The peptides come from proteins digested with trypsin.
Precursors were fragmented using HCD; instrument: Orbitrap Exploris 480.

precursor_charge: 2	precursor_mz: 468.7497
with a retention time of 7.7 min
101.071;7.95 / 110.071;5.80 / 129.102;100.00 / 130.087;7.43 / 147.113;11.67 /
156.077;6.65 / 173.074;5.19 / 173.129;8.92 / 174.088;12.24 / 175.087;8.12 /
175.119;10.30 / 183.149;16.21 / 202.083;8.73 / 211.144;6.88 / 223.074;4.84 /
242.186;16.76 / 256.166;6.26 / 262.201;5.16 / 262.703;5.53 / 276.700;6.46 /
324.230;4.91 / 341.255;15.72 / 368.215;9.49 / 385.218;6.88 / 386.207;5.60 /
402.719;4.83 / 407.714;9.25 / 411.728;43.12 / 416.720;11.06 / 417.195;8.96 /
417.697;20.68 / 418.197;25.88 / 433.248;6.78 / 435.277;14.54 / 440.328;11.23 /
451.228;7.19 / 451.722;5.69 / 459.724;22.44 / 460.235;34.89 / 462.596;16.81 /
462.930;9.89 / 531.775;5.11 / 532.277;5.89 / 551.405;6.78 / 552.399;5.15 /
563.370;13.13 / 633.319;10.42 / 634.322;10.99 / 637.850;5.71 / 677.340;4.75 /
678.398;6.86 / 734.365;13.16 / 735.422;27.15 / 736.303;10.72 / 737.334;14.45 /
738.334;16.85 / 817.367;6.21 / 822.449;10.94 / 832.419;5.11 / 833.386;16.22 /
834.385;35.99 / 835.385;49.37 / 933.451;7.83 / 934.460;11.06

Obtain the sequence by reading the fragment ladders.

Given a precursor m/z of 468.7497 and a charge of 2+, the neutral mass equals 935.485 Da.

We read the y series from the C-terminus, starting from water plus a proton (19.018):
y1 175.119: +156.101 = R
y3 435.277: +260.158 = maybe F + L/I; order not shown
y4 563.370: +128.093 = K
y5 678.398: +115.028 = D
y6 735.422: +57.024 = G
y7 822.449: +87.027 = S
From the final y ion to the whole peptide (MH+): 114.04 = N

These singly charged ions give only part of the sequence: NSGDK[gap 260.158]R.

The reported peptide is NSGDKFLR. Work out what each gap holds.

FL weighs 260.152, for the gap of 260.158.
Whole peptide: calculated 935.482 Da, measured 935.485.

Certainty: 98%
Fragment annotation:
  174.088 a2
  175.119 y1
  202.083 b2
  368.215 y6^2
  402.719 y7-18^2
  411.728 y7^2
  435.277 y3
  460.235 precursor-17^2
  563.370 y4
  678.398 y5
  735.422 y6
  822.449 y7